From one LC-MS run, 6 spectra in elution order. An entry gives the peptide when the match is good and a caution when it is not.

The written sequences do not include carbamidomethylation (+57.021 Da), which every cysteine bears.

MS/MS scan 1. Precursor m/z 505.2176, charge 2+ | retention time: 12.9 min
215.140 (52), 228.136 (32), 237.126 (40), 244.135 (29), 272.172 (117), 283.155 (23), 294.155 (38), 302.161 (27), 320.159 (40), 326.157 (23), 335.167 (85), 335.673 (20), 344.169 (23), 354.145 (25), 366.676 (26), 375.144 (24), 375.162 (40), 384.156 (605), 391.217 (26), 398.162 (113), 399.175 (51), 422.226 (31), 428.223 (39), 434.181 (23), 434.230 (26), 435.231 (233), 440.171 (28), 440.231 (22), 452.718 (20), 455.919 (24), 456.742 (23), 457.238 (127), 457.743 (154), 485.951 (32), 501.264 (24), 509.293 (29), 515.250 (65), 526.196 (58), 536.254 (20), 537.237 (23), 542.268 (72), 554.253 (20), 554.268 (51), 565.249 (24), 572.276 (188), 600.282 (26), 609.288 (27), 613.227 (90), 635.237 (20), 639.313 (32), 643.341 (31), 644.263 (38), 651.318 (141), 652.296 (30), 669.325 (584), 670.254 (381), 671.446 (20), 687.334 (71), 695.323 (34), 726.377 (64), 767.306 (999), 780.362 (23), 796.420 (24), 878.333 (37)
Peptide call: IEPGSSS(+79.97)PR (leaning, 75%); IEPGSS(+79.97)SPR (doubtful, 25%)
Neutral mass: 1008.421 Da
Identified fragments (first sequence):
ion	m/z
y7	767.306
y7++	384.156
y7-H3PO4	669.325
y6	670.254
y6-H3PO4	572.276
y2	272.172
y5	613.227
y7-H3PO4++	335.167
y5-H3PO4	515.250
y4	526.196
a2	215.140
y4-H3PO4	428.223
y8-H2O	878.333
y8-NH3++	440.171

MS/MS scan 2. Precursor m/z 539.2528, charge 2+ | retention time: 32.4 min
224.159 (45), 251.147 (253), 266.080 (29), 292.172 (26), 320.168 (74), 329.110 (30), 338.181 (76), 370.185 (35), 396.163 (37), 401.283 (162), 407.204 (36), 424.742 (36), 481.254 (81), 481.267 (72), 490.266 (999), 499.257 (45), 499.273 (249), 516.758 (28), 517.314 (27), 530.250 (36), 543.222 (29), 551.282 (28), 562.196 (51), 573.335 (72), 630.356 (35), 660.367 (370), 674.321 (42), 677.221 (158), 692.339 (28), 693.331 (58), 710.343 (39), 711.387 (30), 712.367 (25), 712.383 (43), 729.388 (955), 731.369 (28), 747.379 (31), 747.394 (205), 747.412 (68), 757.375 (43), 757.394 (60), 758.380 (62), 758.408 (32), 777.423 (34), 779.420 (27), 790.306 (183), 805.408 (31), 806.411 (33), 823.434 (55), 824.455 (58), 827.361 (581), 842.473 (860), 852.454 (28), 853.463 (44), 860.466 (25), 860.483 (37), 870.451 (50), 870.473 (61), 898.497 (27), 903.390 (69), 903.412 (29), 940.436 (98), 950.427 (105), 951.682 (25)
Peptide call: HLS(+79.97)SGDLLR (fairly confident, 85%); HLSS(+79.97)GDLLR (doubtful, 15%)
Neutral mass: 1076.491 Da | Residues whose order the peaks leave open: none
Identified fragments (first sequence):
ion	m/z
precursor-H3PO4++	490.266
y7-H3PO4	729.388
y8-H3PO4	842.473
y7	827.361
y6	660.367
b2	251.147
y4-NH3	499.273
b7	790.306
y3	401.283
b6	677.221
y8	940.436
b3-H3PO4	320.168
y5	573.335
b8	903.390
b5	562.196
precursor-H2O++	530.250
b4-H3PO4	407.204
b8-H3PO4	805.408
b7-H3PO4	692.339

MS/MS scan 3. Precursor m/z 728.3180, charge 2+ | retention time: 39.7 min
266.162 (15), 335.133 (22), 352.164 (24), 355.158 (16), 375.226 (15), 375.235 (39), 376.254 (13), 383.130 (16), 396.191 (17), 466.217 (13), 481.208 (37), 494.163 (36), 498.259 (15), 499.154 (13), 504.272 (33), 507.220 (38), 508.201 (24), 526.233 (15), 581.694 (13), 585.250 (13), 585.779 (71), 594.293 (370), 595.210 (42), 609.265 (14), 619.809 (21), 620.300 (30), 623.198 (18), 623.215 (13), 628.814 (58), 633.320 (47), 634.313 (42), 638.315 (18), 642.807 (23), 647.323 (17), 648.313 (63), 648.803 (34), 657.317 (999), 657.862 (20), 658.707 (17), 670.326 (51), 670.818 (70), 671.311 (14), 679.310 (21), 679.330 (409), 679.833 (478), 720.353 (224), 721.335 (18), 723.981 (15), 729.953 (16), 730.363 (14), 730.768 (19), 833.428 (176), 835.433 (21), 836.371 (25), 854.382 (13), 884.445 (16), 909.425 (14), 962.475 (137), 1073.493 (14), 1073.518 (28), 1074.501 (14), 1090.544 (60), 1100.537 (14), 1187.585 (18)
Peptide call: TS(+79.97)PQELSEELSR (fairly confident, 95%); T(+79.97)SPQELSEELSR (doubtful, 5%)
Neutral mass: 1454.621 Da | Residues whose order the peaks leave open: T1-S2, L10-R12
Identified fragments (first sequence):
ion	m/z
precursor-H3PO4++ M+1	679.833
precursor-H3PO4++	679.330
y10++	594.293
y6	720.353
y7	833.428
y8	962.475
y10-NH3++	585.779
y9	1090.544
y11-H3PO4++	628.814
y5	633.320
a5	595.210
y3	375.235
b4	494.163
y4	504.272
y9-NH3	1073.518
y6-NH3++	352.164
y10	1187.585
b6-H3PO4	638.315
b4-H3PO4	396.191
internal PQE	355.158
b8-H3PO4	854.382
b5	623.215

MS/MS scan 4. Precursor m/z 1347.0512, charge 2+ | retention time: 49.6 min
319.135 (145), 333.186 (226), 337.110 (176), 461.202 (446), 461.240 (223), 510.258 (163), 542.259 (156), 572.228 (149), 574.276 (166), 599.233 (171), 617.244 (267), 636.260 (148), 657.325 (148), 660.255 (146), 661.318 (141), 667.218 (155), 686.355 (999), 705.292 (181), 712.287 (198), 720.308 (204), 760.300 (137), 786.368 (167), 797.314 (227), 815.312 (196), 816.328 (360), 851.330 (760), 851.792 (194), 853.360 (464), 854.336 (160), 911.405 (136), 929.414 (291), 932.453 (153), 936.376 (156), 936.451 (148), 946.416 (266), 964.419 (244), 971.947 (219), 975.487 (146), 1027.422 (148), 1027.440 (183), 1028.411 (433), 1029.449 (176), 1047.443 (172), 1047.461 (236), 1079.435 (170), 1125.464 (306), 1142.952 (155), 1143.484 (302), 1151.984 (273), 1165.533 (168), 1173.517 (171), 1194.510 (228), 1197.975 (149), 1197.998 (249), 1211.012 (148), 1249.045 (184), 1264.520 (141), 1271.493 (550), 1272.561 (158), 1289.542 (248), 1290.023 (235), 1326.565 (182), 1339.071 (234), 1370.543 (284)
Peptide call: ESSSPESFITEEVDESSS(+79.97)PQQGTR (leaning, 75%); ESSSPESFITEEVDES(+79.97)SSPQQGTR (doubtful, 15%); ESSSPESFITEEVDESS(+79.97)SPQQGTR (doubtful, 10%)
Neutral mass: 2692.088 Da
Identified fragments (first sequence):
ion	m/z
y6	686.355
b8	851.330
y11	1271.493
y7	853.360
internal PESF	461.202
y20-NH3++	1143.484
y12	1370.543
y20++	1151.984
b6	617.244
b9-H2O	946.416
b9	964.419
b10-H2O	1047.461
b11	1194.510
y3	333.186
y4	461.240
b6-H2O	599.233
y11-H3PO4	1173.517
y12-H3PO4	1272.561
y9	1027.422

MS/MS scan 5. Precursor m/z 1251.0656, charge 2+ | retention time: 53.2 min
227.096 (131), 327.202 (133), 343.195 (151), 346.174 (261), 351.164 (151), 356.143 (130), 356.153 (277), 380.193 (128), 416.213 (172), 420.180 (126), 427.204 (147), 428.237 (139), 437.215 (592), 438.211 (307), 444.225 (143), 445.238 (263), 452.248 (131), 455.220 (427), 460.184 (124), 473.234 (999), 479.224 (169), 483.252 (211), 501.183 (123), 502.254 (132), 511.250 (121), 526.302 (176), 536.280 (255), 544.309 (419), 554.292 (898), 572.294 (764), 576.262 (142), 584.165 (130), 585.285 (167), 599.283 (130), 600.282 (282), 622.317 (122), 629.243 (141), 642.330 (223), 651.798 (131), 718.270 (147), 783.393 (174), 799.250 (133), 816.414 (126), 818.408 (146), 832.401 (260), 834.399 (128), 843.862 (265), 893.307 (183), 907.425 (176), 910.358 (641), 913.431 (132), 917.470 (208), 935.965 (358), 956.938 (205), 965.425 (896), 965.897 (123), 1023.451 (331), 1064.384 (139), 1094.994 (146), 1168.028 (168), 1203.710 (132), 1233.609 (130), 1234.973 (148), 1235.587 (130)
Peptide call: GVSASAVPFTPSS(+79.97)PLLSCSQEGSR (leaning, 65%); GVSASAVPFTPS(+79.97)SPLLSCSQEGSR (doubtful, 20%)
Neutral mass: 2500.117 Da
Identified fragments (first sequence):
ion	m/z
b6	473.234
b7-H2O	554.292
y17++	965.425
b7	572.294
y8	910.358
b6-H2O	455.220
a7	544.309
y9	1023.451
a6	445.238
internal PFT	346.174
b10	917.470
y5	576.262
y12-H3PO4++	651.798
y11	1233.609
b9	816.414

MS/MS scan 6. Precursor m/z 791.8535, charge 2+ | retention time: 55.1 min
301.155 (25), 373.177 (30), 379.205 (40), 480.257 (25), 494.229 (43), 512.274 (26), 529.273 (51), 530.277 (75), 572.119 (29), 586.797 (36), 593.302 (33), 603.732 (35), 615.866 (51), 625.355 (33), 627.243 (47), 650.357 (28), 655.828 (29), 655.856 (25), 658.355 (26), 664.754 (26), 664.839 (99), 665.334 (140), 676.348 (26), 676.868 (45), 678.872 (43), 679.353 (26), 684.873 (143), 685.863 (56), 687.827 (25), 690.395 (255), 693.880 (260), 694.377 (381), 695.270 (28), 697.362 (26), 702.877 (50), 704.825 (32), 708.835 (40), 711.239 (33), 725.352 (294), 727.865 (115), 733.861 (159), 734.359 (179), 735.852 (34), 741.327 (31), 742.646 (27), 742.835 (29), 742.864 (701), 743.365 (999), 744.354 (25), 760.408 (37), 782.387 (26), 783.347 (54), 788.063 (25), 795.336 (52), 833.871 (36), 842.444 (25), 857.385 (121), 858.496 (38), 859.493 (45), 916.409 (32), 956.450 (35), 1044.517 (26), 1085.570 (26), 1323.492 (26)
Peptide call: S(+79.97)SPFKVS(+79.97)PLTFGR (leaning, 65%); SS(+79.97)PFKVS(+79.97)PLTFGR (doubtful, 35%)
Neutral mass: 1581.692 Da
Identified fragments (first sequence):
ion	m/z
precursor-H3PO4++ M+1	743.365
precursor-H3PO4++	742.864
y6	690.395
y7	857.385
y11++	664.839
precursor-NH3++	783.347
b7-H3PO4	795.336
b5-H3PO4	529.273
b5	627.243
y3	379.205
y8-H3PO4	858.496
y8	956.450
y11-H2O++	655.828
y4	480.257

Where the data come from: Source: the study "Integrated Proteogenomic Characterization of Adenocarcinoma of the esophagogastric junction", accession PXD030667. The sample analysed here came from Homo sapiens. Proteolysis: trypsin. Spectra were acquired on autoflex.